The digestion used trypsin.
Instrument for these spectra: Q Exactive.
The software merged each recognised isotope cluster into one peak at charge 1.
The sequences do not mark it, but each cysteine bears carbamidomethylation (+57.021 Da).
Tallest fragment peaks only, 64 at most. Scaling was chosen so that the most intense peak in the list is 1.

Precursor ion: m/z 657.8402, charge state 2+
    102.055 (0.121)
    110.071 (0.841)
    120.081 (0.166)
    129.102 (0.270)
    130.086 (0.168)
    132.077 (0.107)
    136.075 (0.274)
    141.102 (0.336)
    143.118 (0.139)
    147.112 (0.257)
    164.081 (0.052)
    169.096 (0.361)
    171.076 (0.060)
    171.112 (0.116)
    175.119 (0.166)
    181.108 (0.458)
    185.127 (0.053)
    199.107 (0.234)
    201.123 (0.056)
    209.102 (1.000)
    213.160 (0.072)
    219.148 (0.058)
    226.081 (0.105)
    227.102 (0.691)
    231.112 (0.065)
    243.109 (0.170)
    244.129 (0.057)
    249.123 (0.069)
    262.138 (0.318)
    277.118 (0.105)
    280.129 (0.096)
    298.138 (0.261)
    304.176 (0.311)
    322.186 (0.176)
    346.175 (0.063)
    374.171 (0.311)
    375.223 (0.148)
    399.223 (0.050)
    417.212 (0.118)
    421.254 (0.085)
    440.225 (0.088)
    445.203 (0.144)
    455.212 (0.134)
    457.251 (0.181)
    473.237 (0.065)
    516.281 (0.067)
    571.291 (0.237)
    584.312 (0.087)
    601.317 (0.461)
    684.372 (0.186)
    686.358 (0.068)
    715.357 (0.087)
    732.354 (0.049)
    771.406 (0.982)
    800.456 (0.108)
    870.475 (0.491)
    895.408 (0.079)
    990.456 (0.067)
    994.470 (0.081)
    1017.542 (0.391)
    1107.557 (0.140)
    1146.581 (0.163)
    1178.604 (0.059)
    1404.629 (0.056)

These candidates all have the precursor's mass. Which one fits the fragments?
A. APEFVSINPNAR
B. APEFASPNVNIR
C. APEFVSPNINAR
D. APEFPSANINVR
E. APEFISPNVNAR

Choice A (APEFVSINPNAR).

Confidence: 0.90
Peak identities: 771.406: y7, 870.475: y8, 1017.542: y9, 169.096: b2, 141.102: a2, 374.171: internal PEF, 298.138: b3, 571.291: y5, 684.372: y6, 457.251: y4, 175.119: y1, 120.081: imm F, 1146.581: y10, 445.203: b4, 102.055: imm E, 417.212: a4, 280.129: b3-H2O, 440.225: y4-NH3, 473.237: internal PEFV